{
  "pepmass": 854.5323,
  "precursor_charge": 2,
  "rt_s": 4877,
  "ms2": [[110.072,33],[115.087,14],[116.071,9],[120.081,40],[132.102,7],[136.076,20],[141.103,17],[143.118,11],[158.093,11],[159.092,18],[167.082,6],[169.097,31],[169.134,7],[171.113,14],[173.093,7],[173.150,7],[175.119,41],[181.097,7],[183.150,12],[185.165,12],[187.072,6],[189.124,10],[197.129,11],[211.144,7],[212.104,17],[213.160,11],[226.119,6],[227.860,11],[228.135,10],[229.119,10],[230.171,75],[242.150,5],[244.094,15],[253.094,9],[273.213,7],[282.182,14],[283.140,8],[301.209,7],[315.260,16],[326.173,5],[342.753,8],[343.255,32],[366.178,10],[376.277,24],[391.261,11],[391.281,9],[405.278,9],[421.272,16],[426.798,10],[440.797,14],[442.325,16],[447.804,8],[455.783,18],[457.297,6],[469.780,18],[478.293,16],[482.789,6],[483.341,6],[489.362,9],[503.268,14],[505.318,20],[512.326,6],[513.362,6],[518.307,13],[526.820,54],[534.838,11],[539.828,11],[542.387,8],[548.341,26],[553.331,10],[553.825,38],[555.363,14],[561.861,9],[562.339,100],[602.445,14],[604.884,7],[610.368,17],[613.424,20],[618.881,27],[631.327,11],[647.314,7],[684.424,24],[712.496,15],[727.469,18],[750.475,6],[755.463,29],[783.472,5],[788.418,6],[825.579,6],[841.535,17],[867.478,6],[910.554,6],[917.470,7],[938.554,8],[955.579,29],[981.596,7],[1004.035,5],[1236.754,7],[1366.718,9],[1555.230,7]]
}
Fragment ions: 132.102 -> y1+; 189.124 -> y2+; 542.387 -> b3+; 613.424 -> b4+; 712.496 -> b5+; 841.535 -> b6+; 955.579 -> b7+; 478.293 -> b7++; 526.820 -> b8++; 562.339 -> b9++; 1236.754 -> b10+; 618.881 -> b10++; 171.113 -> y2-H2O+; 242.150 -> y3-H2O+; 938.554 -> b7-NH3+; 469.780 -> b7-NH3++; 518.307 -> b8-NH3++; 553.331 -> b9-H2O++; 553.825 -> b9-NH3++; 610.368 -> b10-NH3++; 228.135 -> internal VAG; 282.182 -> internal PAI; 283.140 -> internal NPA; 230.171 -> whole tag
Possible identities:
1. IK(tmt)AAVENPAIIVAGL [very strong]
Chemical formula: C76[13C]4H139N18[15N]O21; Theoretical neutral mass: 1707.0497 Da; Precursor mass error: +0.2 ppm; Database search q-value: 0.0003; From protein: Dihydrolipoyllysine-residue succinyltransferase component of 2-oxoglutarate dehydrogenase complex, mitochondrial (Dlst, Q9VGQ1); Position in protein: 454-468; Measured neutral mass: 1707.050 Da; Residues whose order the peaks leave open: I1-A3, I11-A13

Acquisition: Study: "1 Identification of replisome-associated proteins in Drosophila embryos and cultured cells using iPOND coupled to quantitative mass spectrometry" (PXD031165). Derived from Drosophila melanogaster. Experimental condition: extract: iPOND streptavidin pull-down of EdU-labelled nascent chromatin; multiplexed conditions: EdU pulse and thymidine chase replicates. Cleaved with trypsin. Fragmentation mode: HCD.